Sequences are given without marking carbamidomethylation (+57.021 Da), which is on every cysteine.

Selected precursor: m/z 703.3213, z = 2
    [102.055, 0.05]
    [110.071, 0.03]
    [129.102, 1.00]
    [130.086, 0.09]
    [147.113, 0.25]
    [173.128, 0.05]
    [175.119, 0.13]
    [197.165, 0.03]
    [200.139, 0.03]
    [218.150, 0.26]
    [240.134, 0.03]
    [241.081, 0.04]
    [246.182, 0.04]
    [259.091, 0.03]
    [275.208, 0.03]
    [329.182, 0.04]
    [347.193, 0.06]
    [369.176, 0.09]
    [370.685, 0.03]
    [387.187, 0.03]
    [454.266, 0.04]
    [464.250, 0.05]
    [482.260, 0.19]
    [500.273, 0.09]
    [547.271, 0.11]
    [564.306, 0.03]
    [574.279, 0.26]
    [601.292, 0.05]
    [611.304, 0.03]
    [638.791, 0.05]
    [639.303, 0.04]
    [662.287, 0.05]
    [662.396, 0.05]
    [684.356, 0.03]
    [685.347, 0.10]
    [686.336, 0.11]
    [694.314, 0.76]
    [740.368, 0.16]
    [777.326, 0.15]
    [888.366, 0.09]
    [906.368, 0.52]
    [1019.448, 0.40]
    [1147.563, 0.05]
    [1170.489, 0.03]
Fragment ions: 147.113 y1 +K; 218.150 y2 +A; 347.193 y3 +E; 547.271 y5 +AE; 662.287 y6 +D; 777.326 y7 +D; 906.368 y8 +E; 1019.448 y9 +I; 1147.563 y10 +K; 574.279 y10++; 638.791 y11++ +E; 259.091 b2 +EE; 387.187 b3 +K; 500.273 b4 +I; 129.102 y1-H2O; 130.086 y1-NH3; 200.139 y2-H2O; 329.182 y3-H2O; 888.366 y8-H2O; 241.081 b2-H2O; 369.176 b3-H2O; 482.260 b4-H2O; 611.304 b5-H2O; 1170.489 b10-H2O; 102.055 a1; 694.314 precursor-H2O++
ID: EEKIEDDAEEAK
Confidence: high
Not ruled out: none
PTMs: none
Mass error: +1.7 ppm
Intensity explained: 83%
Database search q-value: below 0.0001
Taxon: Nasonia vitripennis
Stretches of unproven order: A8-E9

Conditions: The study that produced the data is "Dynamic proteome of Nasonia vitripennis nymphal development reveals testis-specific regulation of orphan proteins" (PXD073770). The sample under study is from Nasonia vitripennis. Digestion: trypsin. Note that the instrument was Q Exactive HF.